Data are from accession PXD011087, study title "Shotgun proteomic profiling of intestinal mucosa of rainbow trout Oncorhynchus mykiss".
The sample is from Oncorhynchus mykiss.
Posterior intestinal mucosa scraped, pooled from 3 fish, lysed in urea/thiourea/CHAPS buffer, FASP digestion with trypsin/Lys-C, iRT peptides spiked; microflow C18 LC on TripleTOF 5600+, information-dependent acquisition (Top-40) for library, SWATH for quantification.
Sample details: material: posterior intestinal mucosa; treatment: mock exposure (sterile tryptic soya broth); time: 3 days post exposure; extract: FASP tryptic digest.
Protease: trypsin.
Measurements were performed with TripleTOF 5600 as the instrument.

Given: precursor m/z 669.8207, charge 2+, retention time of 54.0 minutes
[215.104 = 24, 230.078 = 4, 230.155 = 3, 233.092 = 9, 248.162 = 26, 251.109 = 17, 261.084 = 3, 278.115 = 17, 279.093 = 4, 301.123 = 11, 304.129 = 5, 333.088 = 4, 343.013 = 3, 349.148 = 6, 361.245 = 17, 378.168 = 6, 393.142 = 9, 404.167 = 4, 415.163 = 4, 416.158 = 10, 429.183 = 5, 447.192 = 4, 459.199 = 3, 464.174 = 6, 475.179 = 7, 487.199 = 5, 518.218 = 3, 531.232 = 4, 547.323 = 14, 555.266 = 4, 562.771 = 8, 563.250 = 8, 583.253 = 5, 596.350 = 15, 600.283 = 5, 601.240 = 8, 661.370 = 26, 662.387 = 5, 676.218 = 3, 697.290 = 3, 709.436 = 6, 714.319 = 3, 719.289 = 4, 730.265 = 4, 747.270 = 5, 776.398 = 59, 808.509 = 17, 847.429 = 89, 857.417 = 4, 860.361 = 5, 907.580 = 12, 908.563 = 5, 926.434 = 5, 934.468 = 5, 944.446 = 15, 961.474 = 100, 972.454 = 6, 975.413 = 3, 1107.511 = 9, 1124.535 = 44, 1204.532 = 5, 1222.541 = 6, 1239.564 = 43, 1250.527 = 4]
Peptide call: VDYNADNWLTK
Match probability: 0.99
Also possible: none in contention
PTMs: none | Theoretical neutral mass: 1337.6252 Da | Explained intensity: 70% | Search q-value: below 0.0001 | Measured neutral mass: 1337.627 Da | Residues the ladder does not order: T10-K11
Explained peaks: 961.474 = y8, 847.429 = y7, 776.398 = y6, 1124.535 = y9, 1239.564 = y10, 661.370 = y5, 248.162 = y2, 215.104 = b2, 361.245 = y3, 278.115 = internal-YN, 944.446 = y8-17, 547.323 = y4, 416.158 = internal-DNW, 393.142 = internal-DYN, 1107.511 = y9-17, 562.771 = y9^2, 563.250 = b5, 475.179 = b4-17, 349.148 = internal-YNA, 464.174 = internal-DYNA, 1222.541 = y10-17, 378.168 = b3, 230.078 = internal-DN